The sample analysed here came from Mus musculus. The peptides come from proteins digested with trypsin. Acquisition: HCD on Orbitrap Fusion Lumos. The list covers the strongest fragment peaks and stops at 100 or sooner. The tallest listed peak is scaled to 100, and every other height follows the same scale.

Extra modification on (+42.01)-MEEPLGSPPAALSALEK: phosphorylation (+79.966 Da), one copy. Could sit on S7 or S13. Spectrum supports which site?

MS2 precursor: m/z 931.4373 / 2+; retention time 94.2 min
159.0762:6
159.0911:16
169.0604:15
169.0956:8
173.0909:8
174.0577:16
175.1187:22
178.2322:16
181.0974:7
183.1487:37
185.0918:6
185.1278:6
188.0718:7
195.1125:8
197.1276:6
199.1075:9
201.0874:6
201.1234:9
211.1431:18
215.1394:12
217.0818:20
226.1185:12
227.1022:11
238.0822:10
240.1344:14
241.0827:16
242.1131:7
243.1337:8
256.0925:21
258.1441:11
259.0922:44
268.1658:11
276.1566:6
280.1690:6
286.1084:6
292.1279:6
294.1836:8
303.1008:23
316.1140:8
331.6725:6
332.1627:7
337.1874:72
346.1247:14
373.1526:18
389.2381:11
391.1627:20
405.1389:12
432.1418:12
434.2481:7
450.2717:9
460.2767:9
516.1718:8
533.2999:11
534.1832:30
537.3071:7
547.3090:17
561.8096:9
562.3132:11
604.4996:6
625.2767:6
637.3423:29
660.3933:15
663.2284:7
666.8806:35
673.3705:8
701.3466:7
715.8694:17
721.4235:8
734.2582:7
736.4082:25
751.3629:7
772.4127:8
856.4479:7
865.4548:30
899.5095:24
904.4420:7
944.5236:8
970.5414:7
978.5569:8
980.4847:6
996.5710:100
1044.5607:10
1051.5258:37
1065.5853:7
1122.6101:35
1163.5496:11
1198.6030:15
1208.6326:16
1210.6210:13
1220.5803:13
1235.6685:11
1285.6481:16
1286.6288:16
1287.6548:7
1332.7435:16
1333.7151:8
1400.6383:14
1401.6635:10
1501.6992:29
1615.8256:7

The modification is placed on S7, which gives (+42.01)-MEEPLGS(+79.97)PPAALSALEK. y5 at 547.3090, y9 at 899.5095 and y10 at 996.5710: consistent with S7, not with S13.

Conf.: 0.99
Peak labels: b1 = 174.06, int(PAA) = 240.13, y2-H2O = 258.14, int(PLG) = 268.17, y2 = 276.16, b2 = 303.10, int(PPAA) = 337.19, y3 = 389.24, b3 = 432.14, y9++ = 450.27, y4 = 460.28, y11-H3PO4++ = 533.30, y5 = 547.31, y12-H3PO4++ = 561.81, y12-H3PO4++ isotope = 562.31, y6 = 660.39, y14-H3PO4++ = 666.88, y14++ = 715.87, y9 = 899.51, y10-H2O = 978.56, y10 = 996.57, y11-H3PO4 = 1065.59, y12-H3PO4 = 1122.61, y11 = 1163.55, y12 = 1220.58, y14-H3PO4 = 1332.74